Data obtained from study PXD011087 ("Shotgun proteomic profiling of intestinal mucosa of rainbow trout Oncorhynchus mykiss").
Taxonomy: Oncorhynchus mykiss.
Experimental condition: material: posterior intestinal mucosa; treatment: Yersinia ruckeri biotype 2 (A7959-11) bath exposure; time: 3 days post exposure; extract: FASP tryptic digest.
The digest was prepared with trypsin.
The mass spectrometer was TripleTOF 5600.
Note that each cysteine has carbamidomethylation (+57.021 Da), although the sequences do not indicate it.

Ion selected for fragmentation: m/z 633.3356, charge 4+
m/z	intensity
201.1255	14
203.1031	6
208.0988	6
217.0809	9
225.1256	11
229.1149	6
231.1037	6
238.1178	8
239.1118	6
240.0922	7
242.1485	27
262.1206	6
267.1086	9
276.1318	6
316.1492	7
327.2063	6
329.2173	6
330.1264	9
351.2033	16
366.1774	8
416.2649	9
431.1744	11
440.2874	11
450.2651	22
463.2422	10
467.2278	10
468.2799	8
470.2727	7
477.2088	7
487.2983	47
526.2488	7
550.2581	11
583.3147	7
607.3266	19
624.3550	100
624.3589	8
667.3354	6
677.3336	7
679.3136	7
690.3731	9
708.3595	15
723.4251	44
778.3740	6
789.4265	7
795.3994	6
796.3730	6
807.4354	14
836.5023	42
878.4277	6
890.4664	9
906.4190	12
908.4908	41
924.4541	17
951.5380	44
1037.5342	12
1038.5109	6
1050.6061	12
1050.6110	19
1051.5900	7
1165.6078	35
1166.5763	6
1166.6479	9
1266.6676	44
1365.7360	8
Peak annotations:
y3 416.2649
y4 487.2983
y5 624.3589
y6 723.4251
y7 836.5023
y8 951.5380
y9 1050.6061
y10++ 583.3147
y11 1266.6676
y12 1365.7360
b2 242.1485
b5 607.3266
b6 708.3595
b7 807.4354
b8 908.4908
b9 1037.5342
b10 1165.6078
y4-NH3 470.2727
b2-NH3 225.1256
b7-H2O 789.4265
b8-H2O 890.4664
internal-TD 217.0809
internal-HT 239.1118
internal-EH 267.1086
internal-VTD 316.1492
internal-DVD 330.1264
internal-VEH 366.1774
internal-TDVD 431.1744
internal-VEHT 467.2278
Candidate: LQVEHTVTEQVTDVDLVHAQLR (prob. 99%)
Explained intensity: 57%; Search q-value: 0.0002; Residues the ladder does not order: L1-Q2, V3-H5, Q20-R22